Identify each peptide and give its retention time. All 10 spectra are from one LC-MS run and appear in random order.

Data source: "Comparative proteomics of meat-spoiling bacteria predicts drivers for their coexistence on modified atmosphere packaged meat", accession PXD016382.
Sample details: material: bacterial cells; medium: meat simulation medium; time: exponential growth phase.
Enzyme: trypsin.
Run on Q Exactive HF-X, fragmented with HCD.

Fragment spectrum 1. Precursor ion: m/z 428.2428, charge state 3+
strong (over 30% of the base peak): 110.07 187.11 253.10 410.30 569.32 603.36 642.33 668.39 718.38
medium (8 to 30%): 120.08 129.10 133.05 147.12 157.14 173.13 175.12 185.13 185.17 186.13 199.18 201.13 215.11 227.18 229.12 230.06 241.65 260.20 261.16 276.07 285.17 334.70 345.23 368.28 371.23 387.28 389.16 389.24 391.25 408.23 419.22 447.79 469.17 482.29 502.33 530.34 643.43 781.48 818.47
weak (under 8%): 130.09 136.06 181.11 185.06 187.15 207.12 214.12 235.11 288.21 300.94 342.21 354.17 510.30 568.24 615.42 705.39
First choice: C[Carbamidomethyl]DLLIVSHGIR - 0.99
Ion assignments:
  110.07 imm(H)
  133.05 a1
  175.12 y1
  241.65 y4 2+
  276.07 b2
  285.17 y5 2+
  288.21 y2
  334.70 y6 2+
  342.21 internal-DLL
  345.23 y3
  389.16 b3
  391.25 y7 2+
  447.79 y8 2+
  482.29 y4
  569.32 y5
  668.39 y6
  781.48 y7
Elution time: 45.5 minutes

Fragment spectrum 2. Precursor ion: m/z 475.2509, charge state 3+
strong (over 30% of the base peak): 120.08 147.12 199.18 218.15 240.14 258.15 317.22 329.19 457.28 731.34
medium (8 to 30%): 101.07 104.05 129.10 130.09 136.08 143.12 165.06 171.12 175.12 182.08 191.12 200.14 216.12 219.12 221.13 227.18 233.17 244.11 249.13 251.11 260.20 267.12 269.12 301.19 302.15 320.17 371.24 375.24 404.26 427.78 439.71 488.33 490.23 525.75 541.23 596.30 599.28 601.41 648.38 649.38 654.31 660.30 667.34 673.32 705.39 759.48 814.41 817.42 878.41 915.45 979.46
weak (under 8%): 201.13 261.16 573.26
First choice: IIFATFASNM[Oxidation]HR - 0.99
Ion assignments:
  104.05 imm(M)
  120.08 imm(F)
  175.12 y1
  199.18 a2
  227.18 b2
  302.15 internal-FAT-H2O
  320.17 internal-FAT
  439.71 y7 2+
  490.23 y8 2+
  525.75 y9 2+
  573.26 y4
  596.30 y5-CH4SO
  599.28 y10 2+
  660.30 y5
  667.34 y6-CH4SO
  731.34 y6
  814.41 y7-CH4SO
  878.41 y7
  915.45 y8-CH4SO
  979.46 y8
Elution time: 46.2 minutes

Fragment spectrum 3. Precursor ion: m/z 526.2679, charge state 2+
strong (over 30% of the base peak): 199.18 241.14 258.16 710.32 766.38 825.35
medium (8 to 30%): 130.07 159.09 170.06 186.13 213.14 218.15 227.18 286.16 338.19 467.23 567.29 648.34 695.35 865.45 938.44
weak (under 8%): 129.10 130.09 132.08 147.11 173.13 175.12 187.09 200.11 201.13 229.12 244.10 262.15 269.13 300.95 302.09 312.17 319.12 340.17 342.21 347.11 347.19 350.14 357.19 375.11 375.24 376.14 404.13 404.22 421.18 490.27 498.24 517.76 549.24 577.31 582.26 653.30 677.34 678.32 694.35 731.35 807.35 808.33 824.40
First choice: WVAQYGEAK - 0.90
Ion assignments:
  129.10 y1-H2O
  130.09 y1-NH3
  147.11 y1
  159.09 imm(W)
  201.13 y2-NH3
  218.15 y2
  258.16 a2
  286.16 b2
  347.19 y3
  350.14 internal-YGE
  404.22 y4
  421.18 internal-YGEA
  517.76 precursor-NH3 2+
  567.29 y5
  677.34 y6-H2O
  678.32 y6-NH3
  695.35 y6
  766.38 y7
  865.45 y8
Probable co-eluting peptide: LIDGADEYR [z=2] - y1 175.12, b2 227.18, y2 338.19, b3 342.21, y3 467.23, y4 582.26, y5 653.30, y6 710.32, y7 825.35, y8 938.44
Elution time: 34.8 minutes

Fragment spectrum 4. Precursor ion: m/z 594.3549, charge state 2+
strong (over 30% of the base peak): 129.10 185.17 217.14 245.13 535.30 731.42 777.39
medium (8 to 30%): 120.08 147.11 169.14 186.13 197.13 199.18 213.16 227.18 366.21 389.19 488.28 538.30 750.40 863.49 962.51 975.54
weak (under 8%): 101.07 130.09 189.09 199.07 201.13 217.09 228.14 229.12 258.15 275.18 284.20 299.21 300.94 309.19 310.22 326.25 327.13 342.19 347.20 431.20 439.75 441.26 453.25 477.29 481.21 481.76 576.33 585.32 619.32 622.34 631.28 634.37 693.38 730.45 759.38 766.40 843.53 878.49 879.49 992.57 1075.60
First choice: VLPFPVPYQK - 0.99
Ion assignments:
  101.07 imm(Q)
  120.08 imm(F)
  129.10 y1-H2O
  130.09 y1-NH3
  147.11 y1
  169.14 internal-PV-CO
  185.17 a2
  197.13 internal-PV
  213.16 b2
  217.14 internal-PF-CO
  245.13 internal-PF
  258.15 y2-NH3
  275.18 y2
  310.22 b3
  342.19 internal-PFP
  366.21 y6 2+
  389.19 internal-PYQ
  439.75 y7 2+
  441.26 internal-PFPV
  488.28 y8 2+
  535.30 y4
  585.32 internal-PVPYQ
  634.37 y5
  731.42 y6
  878.49 y7
  879.49 y7 M+1
  975.54 y8
Elution time: 54.2 minutes

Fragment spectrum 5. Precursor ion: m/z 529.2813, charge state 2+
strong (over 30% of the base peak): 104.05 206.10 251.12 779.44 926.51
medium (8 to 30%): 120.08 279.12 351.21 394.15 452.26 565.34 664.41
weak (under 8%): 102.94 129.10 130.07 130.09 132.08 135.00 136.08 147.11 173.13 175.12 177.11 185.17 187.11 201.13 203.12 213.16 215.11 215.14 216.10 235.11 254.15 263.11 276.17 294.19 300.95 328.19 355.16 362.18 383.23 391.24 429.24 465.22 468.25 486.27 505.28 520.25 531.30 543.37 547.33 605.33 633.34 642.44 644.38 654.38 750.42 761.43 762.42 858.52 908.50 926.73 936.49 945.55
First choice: MFDVLTGFK - 0.99
Ion assignments:
  104.05 imm(M)
  120.08 imm(F)
  129.10 y1-H2O
  130.09 y1-NH3
  147.11 y1
  185.17 internal-VL-CO
  187.11 internal-DV-CO
  213.16 internal-VL
  215.11 internal-DV
  215.14 internal-LT
  235.11 internal-FD-CO
  251.12 a2
  263.11 internal-FD
  276.17 y2-H2O
  279.12 b2
  294.19 y2
  328.19 internal-DVL
  351.21 y3
  362.18 internal-FDV
  394.15 b3
  429.24 internal-DVLT
  452.26 y4
  547.33 y5-H2O
  565.34 y5
  664.41 y6
  761.43 y7-H2O
  762.42 y7-NH3
  779.44 y7
  908.50 y8-H2O
  926.51 y8
Elution time: 57.8 minutes

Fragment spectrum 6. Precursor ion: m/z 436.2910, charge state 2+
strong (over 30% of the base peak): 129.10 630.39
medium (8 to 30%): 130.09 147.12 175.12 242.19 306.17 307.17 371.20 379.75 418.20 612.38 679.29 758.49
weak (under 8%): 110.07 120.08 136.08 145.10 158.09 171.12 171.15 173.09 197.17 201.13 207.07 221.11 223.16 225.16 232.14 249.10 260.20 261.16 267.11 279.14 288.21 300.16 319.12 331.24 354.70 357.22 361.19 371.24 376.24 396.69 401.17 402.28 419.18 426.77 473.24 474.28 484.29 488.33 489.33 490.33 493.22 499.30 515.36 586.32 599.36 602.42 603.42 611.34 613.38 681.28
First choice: LKDIAAIK - 0.95
Ion assignments:
  129.10 y1-H2O
  130.09 y1-NH3
  147.12 y1
  225.16 b2-NH3
  242.19 b2
  260.20 y2
  300.16 internal-DIA
  331.24 y3
  357.22 b3
  371.20 internal-DIAA
  379.75 y7 2+
  402.28 y4
  515.36 y5
  612.38 b6
  630.39 y6
  758.49 y7
Elution time: 33.4 minutes

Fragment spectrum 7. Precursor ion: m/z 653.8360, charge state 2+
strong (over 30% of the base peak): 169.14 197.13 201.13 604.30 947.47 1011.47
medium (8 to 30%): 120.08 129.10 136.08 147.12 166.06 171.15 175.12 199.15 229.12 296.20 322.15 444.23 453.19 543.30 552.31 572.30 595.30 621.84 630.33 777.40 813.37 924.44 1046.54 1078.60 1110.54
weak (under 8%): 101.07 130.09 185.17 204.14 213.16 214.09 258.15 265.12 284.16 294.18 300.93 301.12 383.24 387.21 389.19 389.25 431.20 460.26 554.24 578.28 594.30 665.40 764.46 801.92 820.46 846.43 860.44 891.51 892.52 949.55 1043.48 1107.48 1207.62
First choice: VPVSM[Oxidation]FSVGPDR - 0.99
Ion assignments:
  120.08 imm(F)
  169.14 a2
  175.12 y1
  197.13 b2
  284.16 internal-PVS
  296.20 b3
  383.24 b4
  387.21 y3
  431.20 internal-PVSM[Oxidation]
  444.23 y4
  543.30 y5
  572.30 y11-CH4SO 2+
  578.28 internal-PVSM[Oxidation]F
  595.30 y11-H2O 2+
  604.30 y11 2+
  621.84 precursor-CH4SO 2+
  630.33 y6
  777.40 y7
  860.44 y8-CH4SO
  924.44 y8
  947.47 y9-CH4SO
  1011.47 y9
  1046.54 y10-CH4SO
  1110.54 y10
Probable co-eluting peptide: VEEGQVIYIEK [z=2] - y1 147.12, b2 229.12, y3 389.25, y4 552.31, y5 665.40, y6 764.46, y8 949.55, y9 1078.60
Elution time: 42.4 minutes

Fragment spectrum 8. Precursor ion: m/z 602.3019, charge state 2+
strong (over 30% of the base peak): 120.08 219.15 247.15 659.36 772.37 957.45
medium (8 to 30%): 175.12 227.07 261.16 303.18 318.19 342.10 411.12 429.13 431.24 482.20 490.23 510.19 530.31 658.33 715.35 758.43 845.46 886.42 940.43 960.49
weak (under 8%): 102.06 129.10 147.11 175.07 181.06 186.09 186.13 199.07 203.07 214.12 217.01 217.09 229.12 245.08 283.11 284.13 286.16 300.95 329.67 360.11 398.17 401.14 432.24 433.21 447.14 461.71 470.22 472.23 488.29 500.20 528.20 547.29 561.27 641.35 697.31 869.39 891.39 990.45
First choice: FVANGGPAGGDGGK - 0.99
Ion assignments:
  120.08 imm(F)
  129.10 y1-H2O
  147.11 y1
  186.09 internal-AN
  186.13 y2-H2O
  219.15 a2
  247.15 b2
  261.16 y3
  318.19 b3
  329.67 y8 2+
  398.17 internal-PAGGD
  432.24 b4
  433.21 y5
  470.22 y12-H2O 2+
  472.23 b5-NH3
  490.23 y6
  561.27 y7
  658.33 y8
  715.35 y9
  772.37 y10
  869.39 y11-NH3
  886.42 y11
  940.43 y12-NH3
  957.45 y12
Probable co-eluting peptide: EDDSVEVQQR [z=2] - y1 175.12, b2 245.08, y2 303.18, b3 360.11, y3 431.24, b4 447.14, y4 530.31, y5 659.36, y6 758.43, y7 845.46, y8 960.49
Elution time: 26.9 minutes

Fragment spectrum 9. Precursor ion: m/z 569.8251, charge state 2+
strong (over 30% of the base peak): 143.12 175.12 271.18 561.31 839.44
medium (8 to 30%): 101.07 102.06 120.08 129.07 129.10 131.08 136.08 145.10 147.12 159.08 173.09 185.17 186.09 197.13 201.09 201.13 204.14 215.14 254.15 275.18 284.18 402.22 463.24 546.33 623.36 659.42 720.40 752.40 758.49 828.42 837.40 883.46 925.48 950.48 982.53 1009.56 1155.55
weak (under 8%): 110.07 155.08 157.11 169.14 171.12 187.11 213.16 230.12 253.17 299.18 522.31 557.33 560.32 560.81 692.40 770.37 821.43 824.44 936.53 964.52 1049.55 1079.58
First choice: RVLGMYPFR - 0.90
Ion assignments:
  120.08 imm(F)
  136.08 imm(Y)
  157.11 y1-H2O
  175.12 y1
  402.22 y3-NH3
  557.33 b5
  560.81 precursor-H2O 2+
  561.31 precursor-NH3 2+
  692.40 a6
  720.40 b6
  770.37 y6
  883.46 y7
  936.53 a8
  964.52 b8
  982.53 y8
Elution time: 46.0 minutes

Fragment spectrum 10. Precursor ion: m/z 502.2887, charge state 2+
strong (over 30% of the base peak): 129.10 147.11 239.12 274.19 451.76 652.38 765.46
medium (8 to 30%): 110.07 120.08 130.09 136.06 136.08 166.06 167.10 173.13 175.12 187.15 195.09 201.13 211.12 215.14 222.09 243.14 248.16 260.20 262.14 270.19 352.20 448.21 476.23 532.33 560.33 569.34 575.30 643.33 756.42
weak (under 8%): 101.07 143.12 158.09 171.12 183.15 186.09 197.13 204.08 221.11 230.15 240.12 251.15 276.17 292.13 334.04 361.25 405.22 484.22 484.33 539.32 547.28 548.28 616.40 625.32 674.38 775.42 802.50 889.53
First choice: THLGSFLTK - 0.99
Ion assignments:
  110.07 imm(H)
  120.08 imm(F)
  129.10 y1-H2O
  130.09 y1-NH3
  143.12 internal-LG-CO
  147.11 y1
  171.12 internal-LG
  187.15 internal-LT-CO
  197.13 internal-LT-H2O
  211.12 a2
  215.14 internal-LT
  221.11 b2-H2O
  230.15 y2-H2O
  239.12 b2
  248.16 y2
  251.15 internal-HL
  292.13 internal-GSF
  352.20 b3
  361.25 y3
  405.22 internal-LGSF
  451.76 y8 2+
  625.32 b6-H2O
  643.33 b6
  652.38 y6
  756.42 b7
  765.46 y7
Elution time: 39.7 minutes